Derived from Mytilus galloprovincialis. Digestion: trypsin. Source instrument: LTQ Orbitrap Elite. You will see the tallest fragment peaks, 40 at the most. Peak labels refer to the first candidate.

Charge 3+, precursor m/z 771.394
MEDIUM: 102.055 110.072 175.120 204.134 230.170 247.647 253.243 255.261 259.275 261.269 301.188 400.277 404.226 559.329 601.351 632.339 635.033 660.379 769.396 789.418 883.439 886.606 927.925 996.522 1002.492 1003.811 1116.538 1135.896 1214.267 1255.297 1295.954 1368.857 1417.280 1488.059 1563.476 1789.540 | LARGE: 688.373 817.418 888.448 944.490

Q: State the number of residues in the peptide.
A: 18 residues in total.

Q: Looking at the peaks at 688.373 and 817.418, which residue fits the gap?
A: The peaks are 129.045 apart, matching glutamate (E) with residue mass 129.043.

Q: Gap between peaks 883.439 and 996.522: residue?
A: Observed difference: 113.083. Matching residue: leucine or isoleucine (L/I). Residue mass: 113.084.

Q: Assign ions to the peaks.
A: [(102.06, "imm E"), (110.07, "imm H"), (175.12, "y1"), (230.17, "cleaved tag"), (404.23, "y3"), (559.33, "b3"), (632.34, "y5"), (660.38, "a4"), (688.37, "b4"), (769.40, "y6"), (789.42, "a5"), (817.42, "b5"), (883.44, "y7"), (888.45, "b6"), (996.52, "y8"), (1002.49, "b7"), (1116.54, "b8")]

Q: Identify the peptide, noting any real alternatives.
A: (tmt)-TLDEEANNTVLNHIDTQR
Confidence: 99%

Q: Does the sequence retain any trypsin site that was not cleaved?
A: No.

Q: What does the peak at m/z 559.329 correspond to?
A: The m/z 559.329 peak is b3, meaning the first 3 residues (TLD), charge 1+.

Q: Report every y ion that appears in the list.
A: y1, y3, y5, y6, y7 and y8.